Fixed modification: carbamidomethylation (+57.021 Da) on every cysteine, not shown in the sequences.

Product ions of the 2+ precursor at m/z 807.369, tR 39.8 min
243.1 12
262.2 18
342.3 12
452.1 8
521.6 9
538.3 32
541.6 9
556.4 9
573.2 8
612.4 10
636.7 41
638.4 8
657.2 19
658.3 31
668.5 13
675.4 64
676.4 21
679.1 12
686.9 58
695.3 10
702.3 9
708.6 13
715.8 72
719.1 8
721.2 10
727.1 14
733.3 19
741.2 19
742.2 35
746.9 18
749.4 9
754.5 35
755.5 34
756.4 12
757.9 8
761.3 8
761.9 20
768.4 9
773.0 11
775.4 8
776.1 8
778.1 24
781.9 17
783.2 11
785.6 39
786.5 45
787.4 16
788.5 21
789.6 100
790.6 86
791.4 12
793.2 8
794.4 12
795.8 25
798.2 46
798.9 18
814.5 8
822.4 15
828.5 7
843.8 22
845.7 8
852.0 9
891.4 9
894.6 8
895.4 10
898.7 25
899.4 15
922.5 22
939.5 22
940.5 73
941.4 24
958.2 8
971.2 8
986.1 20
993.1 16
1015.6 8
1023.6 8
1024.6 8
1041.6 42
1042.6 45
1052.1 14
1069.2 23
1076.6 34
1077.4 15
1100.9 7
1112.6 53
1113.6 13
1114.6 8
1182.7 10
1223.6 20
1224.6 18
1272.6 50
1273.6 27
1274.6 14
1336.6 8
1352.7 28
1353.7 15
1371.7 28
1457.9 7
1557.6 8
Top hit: NQVCATHQHFESR
Match confidence: secure
Bonds covered: 9 of 12
Protein's organism: Canis lupus
Measured neutral mass: 1612.723 Da
Residues whose order the peaks leave open: N1-Q2, H7-Q8, S12-R13
Identified fragments:
y7: 940.5
y5: 675.4
y9: 1112.6
y10: 1272.6
parent-H2O^2: 798.2
y6-NH3: 786.5
y8: 1041.6
y10^2: 636.7
b9: 1076.6
y4: 538.3
y11: 1371.7
b11: 1352.7
y10 M+1: 1273.6
y7 M+1: 941.4
b8: 939.5
b8-NH3 or y7-H2O: 922.5
y5 M+1: 676.4
b10: 1223.6
b10 M+1: 1224.6
y2: 262.2
y6-NH3 M+1: 787.4
b9 M+1: 1077.4
y9 M+1: 1113.6
b3: 342.3
b2: 243.1
b7-NH3: 794.4
y8^2: 521.6
b5: 573.2
y8-H2O: 1023.6

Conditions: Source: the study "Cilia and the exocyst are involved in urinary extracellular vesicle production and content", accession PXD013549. Derived from Canis lupus familiaris. The sample: strain: MDCK; material: extracellular vesicles from conditioned medium; medium: MEM with 5% exosome-depleted FBS; extract: ultracentrifugation pellet, tryptic digest. Enzyme used for proteolysis: trypsin. The experiment used LTQ Orbitrap Elite as its mass spectrometer. Fragments were measured at unit resolution, so match them within 0.5 m/z.